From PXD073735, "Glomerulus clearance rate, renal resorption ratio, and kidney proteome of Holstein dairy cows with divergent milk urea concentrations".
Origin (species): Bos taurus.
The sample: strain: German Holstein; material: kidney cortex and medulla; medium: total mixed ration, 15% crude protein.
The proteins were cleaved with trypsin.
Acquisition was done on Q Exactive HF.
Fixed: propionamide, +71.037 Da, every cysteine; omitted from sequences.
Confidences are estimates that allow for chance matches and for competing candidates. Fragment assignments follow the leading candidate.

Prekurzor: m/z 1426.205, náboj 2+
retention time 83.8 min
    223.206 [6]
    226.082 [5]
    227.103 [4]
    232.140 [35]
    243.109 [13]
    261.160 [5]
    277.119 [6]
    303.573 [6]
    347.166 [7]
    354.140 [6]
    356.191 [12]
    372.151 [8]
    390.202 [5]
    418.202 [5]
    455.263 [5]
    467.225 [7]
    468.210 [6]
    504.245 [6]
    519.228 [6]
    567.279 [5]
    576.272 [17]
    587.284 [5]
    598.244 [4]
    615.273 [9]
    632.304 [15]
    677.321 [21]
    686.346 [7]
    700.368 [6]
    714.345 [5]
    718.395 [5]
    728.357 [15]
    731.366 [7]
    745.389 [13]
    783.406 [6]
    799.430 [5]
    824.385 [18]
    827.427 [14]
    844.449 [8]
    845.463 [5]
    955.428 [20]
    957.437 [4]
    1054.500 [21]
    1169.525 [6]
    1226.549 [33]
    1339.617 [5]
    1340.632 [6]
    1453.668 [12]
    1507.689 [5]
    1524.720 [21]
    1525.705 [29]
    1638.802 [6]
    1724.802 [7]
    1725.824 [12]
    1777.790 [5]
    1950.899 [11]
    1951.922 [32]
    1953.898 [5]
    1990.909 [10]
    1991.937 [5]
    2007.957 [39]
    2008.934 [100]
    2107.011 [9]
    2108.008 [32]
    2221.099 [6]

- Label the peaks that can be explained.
  232.14 [y2 +GR] | 347.17 [y3 +D] | 418.20 [y4 +A] | 576.27 [y6 +GT] | 677.32 [y7 +T] | 824.39 [y8 +F] | 955.43 [y9 +M] | 1054.50 [y10 +V] | 1169.53 [y11 +D] | 1226.55 [y12 +G] | 1339.62 [y13 +I] | 1453.67 [y14 +N] | 1524.72 [y15 +A] | 1724.80 [y17 +SI] | 1950.90 [y19 +PE] | 2007.96 [y20 +G] | 2107.01 [y21 +V] | 261.16 [b2 +LF] | 390.20 [b3 +E] | 504.25 [b4 +N] | 632.30 [b5 +Q] | 745.39 [b6 +L] | 844.45 [b7 +V] | 1507.69 [y15-NH3] | 1990.91 [y20-NH3] | 615.27 [b5-NH3] | 728.36 [b6-NH3] | 827.43 [b7-NH3] | 227.10 [internal-PE] | 243.11 [internal-NQ] | 277.12 [internal-FE] | 354.14 [internal-ENQ-H2O] | 356.19 [internal-NQL] | 372.15 [internal-ENQ] | 455.26 [internal-NQLV] | 1340.63 [y13 13C]

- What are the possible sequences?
  LFENQLVGPESIANIGDVMFTGTADGR
Assignment confidence: 99%

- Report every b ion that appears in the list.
  b2, b3, b4, b5, b6 and b7.

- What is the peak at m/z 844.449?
  The peak at m/z 844.449 is b7: the first 7 residues (LFENQLV), charge 1+.

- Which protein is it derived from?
  Adipocyte plasma membrane-associated protein (APMAP, Q3T0E5), residues 93 to 119.

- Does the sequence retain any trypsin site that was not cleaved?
  No, none.